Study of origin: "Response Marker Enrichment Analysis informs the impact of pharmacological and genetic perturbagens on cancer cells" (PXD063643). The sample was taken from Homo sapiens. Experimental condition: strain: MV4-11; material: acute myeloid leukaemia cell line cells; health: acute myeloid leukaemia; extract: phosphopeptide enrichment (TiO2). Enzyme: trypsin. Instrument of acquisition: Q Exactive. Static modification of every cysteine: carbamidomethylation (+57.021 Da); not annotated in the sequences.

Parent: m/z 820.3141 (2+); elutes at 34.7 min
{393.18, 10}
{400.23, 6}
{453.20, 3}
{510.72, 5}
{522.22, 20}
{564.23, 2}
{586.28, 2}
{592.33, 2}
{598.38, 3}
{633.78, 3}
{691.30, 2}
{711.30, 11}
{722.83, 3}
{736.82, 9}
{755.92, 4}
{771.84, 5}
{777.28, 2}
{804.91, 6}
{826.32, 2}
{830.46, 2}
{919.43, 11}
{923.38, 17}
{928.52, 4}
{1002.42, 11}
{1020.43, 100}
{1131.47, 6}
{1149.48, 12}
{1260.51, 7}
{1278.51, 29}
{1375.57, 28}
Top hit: S[+79.9663]PPEEPPDFCCPK
Reliability: confident, 99%
PTMs: phosphorylation on S1
Elemental formula: C67H99N16O26PS2
Calculated monoisotopic mass: 1638.6095 Da
Precursor mass error: +2.5 ppm
Matched intensity: 83%
Cleavages seen: 9 of 12
From protein: NF-kappa-B essential modulator (IKBKG, Q9Y6K9)
Protein positions: 387-399
Protein's organism: Homo sapiens
Residues whose order the peaks leave open: C10-K13
What each peak is:
393.18 → b4-H3PO4
453.20 → PPEE internal
510.72 → y8(2+)
522.22 → b5-H3PO4
564.23 → y4
711.30 → y5
736.82 → y12(2+)
826.32 → y6
923.38 → y7
1002.42 → y8-H2O
1020.43 → y8
1131.47 → y9-H2O
1149.48 → y9
1260.51 → y10-H2O
1278.51 → y10
1375.57 → y11